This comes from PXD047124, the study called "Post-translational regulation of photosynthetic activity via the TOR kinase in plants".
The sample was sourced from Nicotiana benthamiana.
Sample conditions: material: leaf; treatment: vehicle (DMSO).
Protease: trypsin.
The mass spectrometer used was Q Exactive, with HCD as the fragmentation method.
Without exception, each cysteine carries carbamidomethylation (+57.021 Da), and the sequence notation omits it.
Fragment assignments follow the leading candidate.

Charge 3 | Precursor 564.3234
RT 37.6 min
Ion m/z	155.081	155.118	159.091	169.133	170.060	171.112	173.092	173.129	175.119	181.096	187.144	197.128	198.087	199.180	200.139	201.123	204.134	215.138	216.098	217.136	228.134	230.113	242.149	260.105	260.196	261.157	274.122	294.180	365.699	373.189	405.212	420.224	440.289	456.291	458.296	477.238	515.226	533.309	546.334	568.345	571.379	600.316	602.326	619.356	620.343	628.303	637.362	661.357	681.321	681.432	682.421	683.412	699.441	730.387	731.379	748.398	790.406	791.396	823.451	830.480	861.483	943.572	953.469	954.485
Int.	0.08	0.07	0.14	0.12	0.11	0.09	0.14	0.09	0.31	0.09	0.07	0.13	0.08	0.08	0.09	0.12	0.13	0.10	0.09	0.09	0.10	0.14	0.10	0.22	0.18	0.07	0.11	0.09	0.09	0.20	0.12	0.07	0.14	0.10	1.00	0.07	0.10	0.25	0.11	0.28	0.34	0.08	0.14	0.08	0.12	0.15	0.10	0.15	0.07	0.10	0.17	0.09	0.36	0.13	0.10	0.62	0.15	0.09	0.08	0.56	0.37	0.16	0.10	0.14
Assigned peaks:
- y(2)+, 260.196
- y(4)+, 458.296
- y(5)+, 571.379
- y(6)+, 699.441
- y(7)+, 830.480
- y(8)+, 943.572
- b(4)+, 420.224
- b(5)+, 533.309
- b(6)+, 620.343
- b(7)+, 748.398
- b(8)+, 861.483
- y(4)-H2O+, 440.289
- y(6)-H2O+, 681.432
- y(6)-NH3+, 682.421
- b(6)-H2O+, 602.326
- b(7)-H2O+, 730.387
- b(7)-NH3+, 731.379
- b(7)-H2O++, 365.699
- GL internal, 171.112
- LS-CO internal, 173.129
- TL-CO internal, 187.144
- TL-H2O internal, 197.128
- SQ-H2O internal, 198.087
- LS internal, 201.123
- TL internal, 215.138
- SQ internal, 216.098
- QI internal, 242.149
- MQ internal, 260.105
- QIM internal, 373.189
- FSGL internal, 405.212
Possible identities: {"KFSGLSQIMQIPTLK": 0.99}
Mods: none
Monoisotopic mass: 1689.9488 Da
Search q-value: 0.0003
Precursor neutral mass: 1689.948 Da
Order not shown by the fragments: K1-G4, P12-T13, L14-K15